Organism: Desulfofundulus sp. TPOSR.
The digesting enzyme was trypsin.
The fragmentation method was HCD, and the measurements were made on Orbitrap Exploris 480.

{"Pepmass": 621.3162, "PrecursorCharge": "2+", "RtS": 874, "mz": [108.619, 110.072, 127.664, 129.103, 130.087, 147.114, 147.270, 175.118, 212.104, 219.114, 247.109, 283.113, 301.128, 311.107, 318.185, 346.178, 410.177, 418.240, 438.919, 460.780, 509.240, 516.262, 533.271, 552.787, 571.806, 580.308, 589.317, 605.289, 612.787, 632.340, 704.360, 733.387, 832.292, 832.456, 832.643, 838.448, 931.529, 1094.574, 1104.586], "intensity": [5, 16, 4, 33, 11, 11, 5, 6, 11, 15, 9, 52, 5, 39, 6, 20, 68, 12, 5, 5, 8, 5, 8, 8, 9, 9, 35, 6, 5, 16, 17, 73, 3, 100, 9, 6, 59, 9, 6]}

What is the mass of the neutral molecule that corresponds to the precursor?
1240.618 Da, where the mass equals 2 times (m/z − 1.00728).

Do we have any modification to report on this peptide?
Yes, it carries oxidation on M1.

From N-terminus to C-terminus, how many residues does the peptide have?
10 residues in total.

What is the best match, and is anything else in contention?
M[Oxidation]YVVTVDRDK
Reliability: firm
Could also be: nothing close

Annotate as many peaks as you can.
y1-H2O = 129.103 | y1-NH3 = 130.087 | y1 = 147.114 | b2-CH4SO = 247.109 | a2 = 283.113 | b2 = 311.107 | b3-CH4SO = 346.178 | b3 = 410.177 | y3 = 418.240 | b4 = 509.240 | y4 = 533.271 | precursor-CH4SO^2+ = 589.317 | y5 = 632.340 | y6 = 733.387 | y7 = 832.456 | y8 = 931.529 | y9 = 1094.574

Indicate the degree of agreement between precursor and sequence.
The computed m/z is 621.3134; the error is therefore +4.6 ppm.

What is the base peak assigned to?
The peak at m/z 832.456 is assigned to y7, which represents the last 7 residues (VTVDRDK), charge 1+.

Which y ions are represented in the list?
y1, y3, y4, y5, y6, y7, y8 and y9.

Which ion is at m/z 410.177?
m/z 410.177 corresponds to b3, i.e. the first 3 residues (MYV), charge 1+.